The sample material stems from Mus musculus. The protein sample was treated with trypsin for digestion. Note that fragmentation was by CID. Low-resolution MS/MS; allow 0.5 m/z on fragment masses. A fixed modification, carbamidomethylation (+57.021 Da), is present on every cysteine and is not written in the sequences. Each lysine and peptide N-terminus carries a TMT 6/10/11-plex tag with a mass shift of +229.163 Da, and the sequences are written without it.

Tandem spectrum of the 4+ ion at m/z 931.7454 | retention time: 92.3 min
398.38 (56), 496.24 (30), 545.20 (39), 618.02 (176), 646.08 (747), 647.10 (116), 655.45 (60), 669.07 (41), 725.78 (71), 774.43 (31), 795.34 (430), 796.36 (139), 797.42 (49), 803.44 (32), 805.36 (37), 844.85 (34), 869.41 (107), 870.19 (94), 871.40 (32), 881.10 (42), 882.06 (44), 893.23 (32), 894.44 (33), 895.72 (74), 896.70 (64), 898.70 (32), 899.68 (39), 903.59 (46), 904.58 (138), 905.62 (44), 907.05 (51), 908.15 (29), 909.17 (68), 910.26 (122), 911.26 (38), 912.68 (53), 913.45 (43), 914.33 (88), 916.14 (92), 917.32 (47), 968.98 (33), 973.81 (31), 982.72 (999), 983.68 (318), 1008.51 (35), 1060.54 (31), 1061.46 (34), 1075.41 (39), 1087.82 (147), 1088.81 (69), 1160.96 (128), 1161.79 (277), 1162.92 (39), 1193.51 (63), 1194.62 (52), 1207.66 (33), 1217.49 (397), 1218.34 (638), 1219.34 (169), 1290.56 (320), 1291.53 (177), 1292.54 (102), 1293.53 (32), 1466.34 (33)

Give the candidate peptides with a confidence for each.
AEDASKFELCQLLPLFLPPTTVPPECHR (secure, 99%)

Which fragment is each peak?
982.72 (b13^2+), 646.08 (y11^2+), 795.34 (y6), 1217.49 (b17^2+), 1290.56 (y11), 1291.53 (y11 isotope), 1087.82 (b15^2+), 796.36 (y6 isotope), 1160.96 (b16^2+), 869.41 (b11^2+), 1193.51 (y10), 398.38 (y6^2+), 881.10 (y15^2+), 545.20 (b3), 894.44 (y7), 1207.66 (b7), 1060.54 (b6)